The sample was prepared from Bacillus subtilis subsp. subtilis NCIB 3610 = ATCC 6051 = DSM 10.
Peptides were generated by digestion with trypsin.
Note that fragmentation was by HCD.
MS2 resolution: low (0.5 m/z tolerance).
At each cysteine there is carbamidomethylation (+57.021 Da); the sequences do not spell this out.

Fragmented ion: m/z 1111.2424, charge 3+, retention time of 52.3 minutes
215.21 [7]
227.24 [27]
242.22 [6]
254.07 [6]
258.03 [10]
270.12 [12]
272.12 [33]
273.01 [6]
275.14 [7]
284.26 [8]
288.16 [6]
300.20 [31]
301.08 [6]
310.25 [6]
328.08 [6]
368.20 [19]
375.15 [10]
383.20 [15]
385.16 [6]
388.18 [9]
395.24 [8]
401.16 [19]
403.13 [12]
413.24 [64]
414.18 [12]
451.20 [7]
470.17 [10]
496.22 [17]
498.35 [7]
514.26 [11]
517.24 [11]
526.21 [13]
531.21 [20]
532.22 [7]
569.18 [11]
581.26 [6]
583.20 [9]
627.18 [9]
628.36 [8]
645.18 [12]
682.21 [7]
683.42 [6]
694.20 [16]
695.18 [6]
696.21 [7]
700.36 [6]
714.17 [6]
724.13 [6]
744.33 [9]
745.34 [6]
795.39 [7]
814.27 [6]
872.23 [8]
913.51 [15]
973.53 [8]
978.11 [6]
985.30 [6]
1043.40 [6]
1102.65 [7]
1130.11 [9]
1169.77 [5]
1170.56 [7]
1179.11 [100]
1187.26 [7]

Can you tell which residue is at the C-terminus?
K, that is, lysine.

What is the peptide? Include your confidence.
{"ILWITSVYPSSMKPGEGVFHETQVQELQK": "almost certain, 99%"}

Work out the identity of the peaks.
227.24  b2
258.03  y2-NH3
275.14  y2
385.16  a3
388.18  y3
395.24  b3-H2O
413.24  b3
414.18  b3 M+1
517.24  y4
526.21  b4
627.18  b5
645.18  y5
714.17  b6
744.33  y6
795.39  b7-H2O
872.23  y7
913.51  y16^2
973.53  y8 or b18^2
1102.65  y9
1130.11  y20^2